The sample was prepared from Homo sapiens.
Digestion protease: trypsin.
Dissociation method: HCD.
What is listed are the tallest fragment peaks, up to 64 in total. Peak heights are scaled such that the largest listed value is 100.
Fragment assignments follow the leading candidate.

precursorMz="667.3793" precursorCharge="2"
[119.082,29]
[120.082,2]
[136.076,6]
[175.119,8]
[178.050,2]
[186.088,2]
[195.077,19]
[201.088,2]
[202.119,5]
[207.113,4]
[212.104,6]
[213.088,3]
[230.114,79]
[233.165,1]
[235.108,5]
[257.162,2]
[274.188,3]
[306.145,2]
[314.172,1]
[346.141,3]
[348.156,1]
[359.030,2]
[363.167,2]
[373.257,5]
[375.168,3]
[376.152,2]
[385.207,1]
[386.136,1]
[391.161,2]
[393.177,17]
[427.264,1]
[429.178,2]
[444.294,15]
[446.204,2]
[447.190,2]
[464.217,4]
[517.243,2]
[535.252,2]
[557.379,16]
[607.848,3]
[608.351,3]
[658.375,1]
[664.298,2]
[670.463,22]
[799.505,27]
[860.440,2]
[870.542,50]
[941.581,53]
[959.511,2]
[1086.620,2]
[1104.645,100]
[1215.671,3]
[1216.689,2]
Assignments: 175.12 = y1 +R, 274.19 = y2 +V, 373.26 = y3 +V, 444.29 = y4 +A, 557.38 = y5 +L, 670.46 = y6 +L, 799.51 = y7 +E, 870.54 = y8 +A, 941.58 = y9 +A, 1104.65 = y10 +Y, 230.11 = b2 +TQ, 393.18 = b3 +Y, 464.22 = b4 +A, 535.25 = b5 +A, 664.30 = b6 +E, 257.16 = y2-NH3, 427.26 = y4-NH3, 1215.67 = y11-NH3, 607.85 = y11-H2O++, 212.10 = b2-H2O, 213.09 = b2-NH3, 375.17 = b3-H2O, 376.15 = b3-NH3, 446.20 = b4-H2O, 447.19 = b4-NH3, 517.24 = b5-H2O, 202.12 = a2, 658.38 = precursor-H2O++, 201.09 = internal-AE, 207.11 = internal-YA-CO, 235.11 = internal-YA, 306.15 = internal-YAA, 314.17 = internal-AEL, 363.17 = internal-QYA, 385.21 = internal-AAEL, 136.08 = immonium Y, 608.35 = y11-H2O++ 13C
Putative peptide: TQYAAELLAVVR
Confidence in the match: firm, 99%
Could also be: none in contention
Formula: C60H100N16O18
Monoisotopic mass: 1332.7402 Da
Precursor mass error: +2.9 ppm
Explained intensity: 86%
Protein's organism: Homo sapiens
Precursor neutral mass: 1332.744 Da
Order not fixed by the main ion series: T1-Q2